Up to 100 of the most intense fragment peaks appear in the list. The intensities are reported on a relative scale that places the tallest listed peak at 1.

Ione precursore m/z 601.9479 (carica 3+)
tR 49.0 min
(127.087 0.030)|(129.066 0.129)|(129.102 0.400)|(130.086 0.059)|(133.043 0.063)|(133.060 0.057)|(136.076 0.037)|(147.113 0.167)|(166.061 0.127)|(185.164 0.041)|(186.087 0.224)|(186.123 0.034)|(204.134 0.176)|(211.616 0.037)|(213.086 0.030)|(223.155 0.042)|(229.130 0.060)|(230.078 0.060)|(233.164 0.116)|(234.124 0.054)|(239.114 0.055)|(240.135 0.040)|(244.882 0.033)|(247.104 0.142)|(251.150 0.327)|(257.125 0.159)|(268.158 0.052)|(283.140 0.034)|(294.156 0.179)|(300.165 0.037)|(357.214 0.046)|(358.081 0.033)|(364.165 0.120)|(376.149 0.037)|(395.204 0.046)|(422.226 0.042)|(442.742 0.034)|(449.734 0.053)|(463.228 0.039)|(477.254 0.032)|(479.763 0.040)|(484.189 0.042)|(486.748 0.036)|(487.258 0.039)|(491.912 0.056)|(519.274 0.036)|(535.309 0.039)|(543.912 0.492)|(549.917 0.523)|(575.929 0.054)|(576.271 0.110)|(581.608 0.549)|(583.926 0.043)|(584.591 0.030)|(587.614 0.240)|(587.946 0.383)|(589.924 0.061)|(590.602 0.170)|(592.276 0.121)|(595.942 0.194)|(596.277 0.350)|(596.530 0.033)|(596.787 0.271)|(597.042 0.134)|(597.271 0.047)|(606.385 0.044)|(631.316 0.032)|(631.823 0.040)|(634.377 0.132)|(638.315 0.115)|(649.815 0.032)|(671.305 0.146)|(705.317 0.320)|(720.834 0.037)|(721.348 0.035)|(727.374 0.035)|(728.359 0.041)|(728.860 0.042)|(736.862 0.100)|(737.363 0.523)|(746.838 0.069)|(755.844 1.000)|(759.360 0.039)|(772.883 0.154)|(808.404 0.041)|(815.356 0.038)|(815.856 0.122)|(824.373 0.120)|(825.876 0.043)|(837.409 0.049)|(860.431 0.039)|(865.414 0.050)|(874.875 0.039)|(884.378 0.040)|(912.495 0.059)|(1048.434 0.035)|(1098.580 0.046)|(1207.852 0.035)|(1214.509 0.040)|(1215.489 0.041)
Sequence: [+43.0058]-LHTGERPFAC[+57.0215]EVC[+57.0215]GK (prob. 99%)
PTMs: carbamylation on the N-terminus, carbamidomethylation on C10 and carbamidomethylation on C13; Formula: C75H118N24O24S2; Error: +1.5 ppm; Share of listed intensity explained: 43%; Cleavages seen: 9 of 14; Source protein: Zinc finger protein 574 (ZNF574, Q6ZN55); Protein positions: 787-801; Precursor neutral mass: 1802.822 Da
Assigned peaks: 129.10 is a_1 | 130.09 is y_1-NH3 | 133.04 is Imm-C(cam) | 147.11 is y_1 | 186.12 is y_2-H2O | 204.13 is y_2 | 294.16 is b_2 | 364.17 is y_3 | 395.20 is b_3 | 463.23 is y_4 | 549.92 is y_14+++ | 592.28 is y_5 | 595.94 is precursor-H2O+++ | 596.28 is precursor-NH3+++ | 671.31 is b_11++ | 705.32 is y_12++ | 720.83 is b_12++ | 737.36 is b_6 | 746.84 is y_13-H2O++ | 755.84 is y_13++ | 815.36 is y_14-H2O++ | 815.86 is y_14-NH3++ | 824.37 is y_14++
Another precursor seems to contribute: AGGAAPDYWALAHKEDK, 3+, precursor 600.63. Ions: 129.07 is b_2 | 186.09 is b_3 | 257.13 is b_4 | 519.27 is y_4 | 727.37 is y_6

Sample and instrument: Derived from Homo sapiens. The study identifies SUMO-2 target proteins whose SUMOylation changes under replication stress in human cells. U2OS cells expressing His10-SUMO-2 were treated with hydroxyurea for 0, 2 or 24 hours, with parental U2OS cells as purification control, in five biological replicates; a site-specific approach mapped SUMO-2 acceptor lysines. Sample conditions: strain: U2OS; extract: His10-SUMO-2 conjugate purification (denaturing). The protease used was trypsin. The experiment used HCD for fragmentation.